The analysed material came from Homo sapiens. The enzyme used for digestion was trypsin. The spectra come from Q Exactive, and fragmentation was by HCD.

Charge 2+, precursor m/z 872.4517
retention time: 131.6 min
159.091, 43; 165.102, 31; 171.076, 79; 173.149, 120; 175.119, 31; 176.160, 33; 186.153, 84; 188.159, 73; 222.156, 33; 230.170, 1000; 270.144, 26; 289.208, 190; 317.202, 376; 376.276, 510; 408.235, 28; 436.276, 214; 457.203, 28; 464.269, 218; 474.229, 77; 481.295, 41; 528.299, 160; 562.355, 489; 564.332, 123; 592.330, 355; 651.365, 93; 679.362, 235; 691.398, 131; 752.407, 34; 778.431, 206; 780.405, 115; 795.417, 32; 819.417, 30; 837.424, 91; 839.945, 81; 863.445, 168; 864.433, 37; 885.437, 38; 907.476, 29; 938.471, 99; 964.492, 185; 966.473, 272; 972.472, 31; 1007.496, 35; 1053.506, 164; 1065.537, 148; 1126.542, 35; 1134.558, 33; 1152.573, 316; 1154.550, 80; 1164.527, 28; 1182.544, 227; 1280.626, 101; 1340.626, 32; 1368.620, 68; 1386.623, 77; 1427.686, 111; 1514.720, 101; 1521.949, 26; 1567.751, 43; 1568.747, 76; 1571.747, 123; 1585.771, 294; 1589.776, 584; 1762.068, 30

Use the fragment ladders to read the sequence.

The precursor at m/z 872.4517 with charge 2+ has a neutral mass of 1742.889 Da.

Start at 19.018 (water plus a proton) and follow the y series from the C-terminus:
y1 376.276: +357.258 = K(+229.16)
y2 562.355: +186.079 = W
y3 691.398: +129.043 = E
y4 778.431: +87.033 = S
y5 907.476: +129.045 = E
y6 964.492: +57.016 = G
y7 1065.537: +101.045 = T
y8 1152.573: +87.036 = S
y9 1280.626: +128.053 = Q
y10 1427.686: +147.060 = F
Step from the final y ion to the whole peptide (MH+): 316.21 = S with the terminal +229.16

Here is the b series, read from the N-terminus and starting from a proton (1.007):
b1 317.202: +316.195 = S with the terminal +229.16
b2 464.269: +147.067 = F
b3 592.330: +128.061 = Q
b4 679.362: +87.032 = S
b5 780.405: +101.043 = T
b6 837.424: +57.019 = G
b7 966.473: +129.049 = E
b8 1053.506: +87.033 = S
b9 1182.544: +129.038 = E
b10 1368.620: +186.076 = W
MH+ minus water minus the last b ion: 357.27 = K(+229.16)

The spectrum is assigned to (tmt)-SFQSTGESEWK(tmt), calculated mass 1742.888 Da.

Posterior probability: 0.99
Peaks accounted for:
mz,ion
376.276,y1 +K(tmt)
562.355,y2 +W
691.398,y3 +E
778.431,y4 +S
907.476,y5 +E
964.492,y6 +G
1065.537,y7 +T
1152.573,y8 +S
1280.626,y9 +Q
1427.686,y10 +F
317.202,b1 +(tmt)-S
464.269,b2 +F
592.330,b3 +Q
679.362,b4 +S
780.405,b5 +T
837.424,b6 +G
966.473,b7 +E
1053.506,b8 +S
1182.544,b9 +E
1368.620,b10 +W
474.229,y6-NH3++
1134.558,y8-H2O
819.417,b6-H2O
1164.527,b9-H2O
289.208,a1
436.276,a2
564.332,a3
651.365,a4
938.471,a7
1154.550,a9
1340.626,a10
863.445,p-H2O++
159.091,imm W
230.170,tag ion